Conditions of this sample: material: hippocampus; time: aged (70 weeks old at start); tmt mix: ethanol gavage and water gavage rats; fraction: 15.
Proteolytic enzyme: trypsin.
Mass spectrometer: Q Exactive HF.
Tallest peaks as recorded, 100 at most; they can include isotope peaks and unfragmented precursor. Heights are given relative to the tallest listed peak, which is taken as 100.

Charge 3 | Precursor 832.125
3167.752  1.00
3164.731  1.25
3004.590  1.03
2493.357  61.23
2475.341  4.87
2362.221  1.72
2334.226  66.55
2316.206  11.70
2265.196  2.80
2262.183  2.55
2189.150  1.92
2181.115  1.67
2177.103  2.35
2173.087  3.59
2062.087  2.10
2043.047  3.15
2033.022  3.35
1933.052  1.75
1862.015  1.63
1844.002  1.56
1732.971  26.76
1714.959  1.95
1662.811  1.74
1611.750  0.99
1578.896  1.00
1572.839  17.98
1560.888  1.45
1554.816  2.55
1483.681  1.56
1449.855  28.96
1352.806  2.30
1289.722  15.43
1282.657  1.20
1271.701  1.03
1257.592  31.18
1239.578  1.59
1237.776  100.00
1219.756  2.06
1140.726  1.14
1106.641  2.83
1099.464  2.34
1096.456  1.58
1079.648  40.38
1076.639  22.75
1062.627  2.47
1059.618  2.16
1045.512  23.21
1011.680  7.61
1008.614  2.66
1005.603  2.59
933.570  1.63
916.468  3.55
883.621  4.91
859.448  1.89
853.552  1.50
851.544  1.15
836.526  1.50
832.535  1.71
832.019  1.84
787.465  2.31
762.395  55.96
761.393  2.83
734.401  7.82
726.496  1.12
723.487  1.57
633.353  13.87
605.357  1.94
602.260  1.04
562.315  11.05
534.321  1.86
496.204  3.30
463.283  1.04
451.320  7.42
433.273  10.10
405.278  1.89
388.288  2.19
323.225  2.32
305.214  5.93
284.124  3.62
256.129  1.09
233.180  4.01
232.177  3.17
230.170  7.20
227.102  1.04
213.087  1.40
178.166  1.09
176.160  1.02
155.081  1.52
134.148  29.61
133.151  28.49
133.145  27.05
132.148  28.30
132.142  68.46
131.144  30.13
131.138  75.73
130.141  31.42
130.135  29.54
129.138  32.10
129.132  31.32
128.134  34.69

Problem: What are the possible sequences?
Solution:
#1 [+304.2071]-QEAEPGEPDPEQK[+304.2071]K[+304.2071], 0.99

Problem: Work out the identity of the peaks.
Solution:
  451.320 y1
  883.621 y2
  1011.680 y3
  1140.726 y4
  1237.776 y5
  1352.806 y6
  1449.855 y7
  1578.896 y8
  1732.971 y10
  1862.015 y11
  1933.052 y12
  2062.087 y13
  433.273 b1
  562.315 b2
  633.353 b3
  762.395 b4
  859.448 b5
  916.468 b6
  1045.512 b7
  1257.592 b9
  1483.681 b11
  1611.750 b12
  1219.756 y5-H2O
  1560.888 y8-H2O
  1714.959 y10-H2O
  1844.002 y11-H2O
  1239.578 b9-H2O
  405.278 a1
  534.321 a2
  605.357 a3
  734.401 a4
  155.081 internal PG
  213.087 internal PD
  227.102 internal EP
  284.124 internal EPG
  496.204 internal PGEPD
  787.465 internal PEQK[+304.2071]
  305.214 cleaved tag
  128.134 tag reporter
  129.132 tag reporter
  129.138 tag reporter
  130.135 tag reporter
  130.141 tag reporter
  131.138 tag reporter
  131.144 tag reporter
  132.142 tag reporter
  132.148 tag reporter
  133.145 tag reporter
  133.151 tag reporter
  134.148 tag reporter

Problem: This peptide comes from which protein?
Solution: Myosin phosphatase Rho-interacting protein (Mprip, Q9ERE6), residues 518 to 531.

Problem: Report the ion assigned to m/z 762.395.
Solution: The signal at m/z 762.395 corresponds to b4, namely the first 4 residues (QEAE), charge 1+.

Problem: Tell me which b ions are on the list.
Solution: b1, b2, b3, b4, b5, b6, b7, b9, b11 and b12.

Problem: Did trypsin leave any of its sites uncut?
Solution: 1, on the C-terminal side of K13.